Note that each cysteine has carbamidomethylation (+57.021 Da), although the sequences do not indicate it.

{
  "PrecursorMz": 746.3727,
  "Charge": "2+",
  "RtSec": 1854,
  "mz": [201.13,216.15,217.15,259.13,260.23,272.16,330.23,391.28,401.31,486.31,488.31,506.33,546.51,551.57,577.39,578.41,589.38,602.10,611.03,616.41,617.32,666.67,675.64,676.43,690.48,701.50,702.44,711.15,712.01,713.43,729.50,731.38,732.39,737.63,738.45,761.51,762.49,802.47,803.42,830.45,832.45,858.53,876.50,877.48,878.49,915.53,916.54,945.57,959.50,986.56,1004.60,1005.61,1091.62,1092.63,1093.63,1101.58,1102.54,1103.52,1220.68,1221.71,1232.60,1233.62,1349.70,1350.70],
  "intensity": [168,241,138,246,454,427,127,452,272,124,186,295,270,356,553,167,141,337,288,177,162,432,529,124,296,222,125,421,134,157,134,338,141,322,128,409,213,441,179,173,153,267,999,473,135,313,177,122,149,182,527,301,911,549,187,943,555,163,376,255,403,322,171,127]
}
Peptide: AAEESKDAIADMIK, probability 99%
Calculated monoisotopic mass: 1490.7287 Da | Precursor error: +1.5 ppm | Explained intensity: 77% | Bond coverage: 12 of 13 | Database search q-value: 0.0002
Peaks accounted for: 260.23 -> y2, 272.16 -> b3, 391.28 -> y3, 401.31 -> b4, 488.31 -> b5 or y4-H2O, 506.33 -> y4, 546.51 -> y10^2+, 577.39 -> y5, 578.41 -> y5 isotope, 611.03 -> y11^2+, 616.41 -> b6, 675.64 -> y12^2+, 690.48 -> y6, 711.15 -> y13^2+, 713.43 -> b7-H2O, 731.38 -> b7, 732.39 -> b7 isotope, 737.63 -> parent-H2O^2+, 761.51 -> y7, 762.49 -> y7 isotope, 802.47 -> b8, 803.42 -> b8 isotope, 858.53 -> y8-H2O, 876.50 -> y8, 877.48 -> y8 isotope, 915.53 -> b9, 916.54 -> b9 isotope, 986.56 -> b10, 1004.60 -> y9, 1005.61 -> y9 isotope, 1091.62 -> y10, 1092.63 -> y10 isotope, 1101.58 -> b11, 1102.54 -> b11 isotope, 1220.68 -> y11, 1221.71 -> y11 isotope, 1232.60 -> b12, 1233.62 -> b12 isotope, 1349.70 -> y12, 1350.70 -> y12 isotope

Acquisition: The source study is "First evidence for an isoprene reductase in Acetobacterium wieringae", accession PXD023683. The sample: organism: enrichment culture (Acetobacterium wieringae and Comamonas sp.); material: cells; medium: H2/bicarbonate minimal medium; treatment: isoprene; time: 10 days. Enzyme: trypsin. Fragmentation by HCD; spectra measured on Orbitrap Fusion Lumos. Fragment tolerance: 0.5 m/z.